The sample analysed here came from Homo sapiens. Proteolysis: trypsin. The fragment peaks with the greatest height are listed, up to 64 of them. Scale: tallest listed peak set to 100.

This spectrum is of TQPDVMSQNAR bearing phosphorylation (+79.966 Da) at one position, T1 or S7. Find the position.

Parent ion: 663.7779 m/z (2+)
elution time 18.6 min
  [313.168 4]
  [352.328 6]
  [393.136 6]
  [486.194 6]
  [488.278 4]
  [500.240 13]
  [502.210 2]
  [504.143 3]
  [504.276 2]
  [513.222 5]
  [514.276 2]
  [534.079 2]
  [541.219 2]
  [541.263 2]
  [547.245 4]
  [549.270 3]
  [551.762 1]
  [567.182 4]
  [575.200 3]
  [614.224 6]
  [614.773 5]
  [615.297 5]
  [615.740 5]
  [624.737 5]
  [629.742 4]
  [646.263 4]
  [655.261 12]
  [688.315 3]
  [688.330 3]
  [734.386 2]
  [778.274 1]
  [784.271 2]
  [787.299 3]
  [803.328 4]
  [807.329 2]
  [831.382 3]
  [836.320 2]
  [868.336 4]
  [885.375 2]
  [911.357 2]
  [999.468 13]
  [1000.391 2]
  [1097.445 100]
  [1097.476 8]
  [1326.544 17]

The peptide is TQPDVMS(+79.97)QNAR; the site is S7. What is seen for b5 at 541.263, y8 at 1000.391 and y9 at 1097.445 fits S7 and does not fit T1.

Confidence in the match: confident
Fragment assignments:
  500.240 y9-H3PO4²⁺
  541.263 b5
  655.261 y5
  688.315 y6-H3PO4
  868.336 y7-NH3
  885.375 y7
  999.468 y9-H3PO4
  1000.391 y8
  1097.445 y9